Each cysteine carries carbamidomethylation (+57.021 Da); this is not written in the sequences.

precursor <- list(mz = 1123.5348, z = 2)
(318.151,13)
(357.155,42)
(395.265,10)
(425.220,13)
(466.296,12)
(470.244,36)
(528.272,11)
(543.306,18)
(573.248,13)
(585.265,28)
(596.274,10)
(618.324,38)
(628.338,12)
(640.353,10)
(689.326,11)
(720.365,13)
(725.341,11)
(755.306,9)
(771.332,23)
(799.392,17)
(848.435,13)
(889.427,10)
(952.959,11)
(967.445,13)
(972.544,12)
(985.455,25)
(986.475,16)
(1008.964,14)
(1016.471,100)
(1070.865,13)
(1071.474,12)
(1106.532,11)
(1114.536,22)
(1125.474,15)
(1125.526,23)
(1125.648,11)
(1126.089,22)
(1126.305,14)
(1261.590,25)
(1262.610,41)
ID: TLPMQIDGEPWMQTPCTIK
Match confidence: toss-up, 60%
Could also be: something else (toss-up, 40%)
Neutral mass: 2245.055 Da
Peak assignments: 357.155 int. PMQ | 425.220 b4-18 | 585.265 int. PMQID | 618.324 y5 | 799.392 b7 | 967.445 b9-18 | 985.455 b9 | 1016.471 y17^2 | 1114.536 parent-18^2 | 1261.590 y10

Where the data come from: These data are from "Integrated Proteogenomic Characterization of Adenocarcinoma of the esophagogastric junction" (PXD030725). Sample organism: Homo sapiens. Conditions of this sample: material: esophagogastric junction tissue. The proteins underwent trypsin digestion. For these measurements the instrument was autoflex.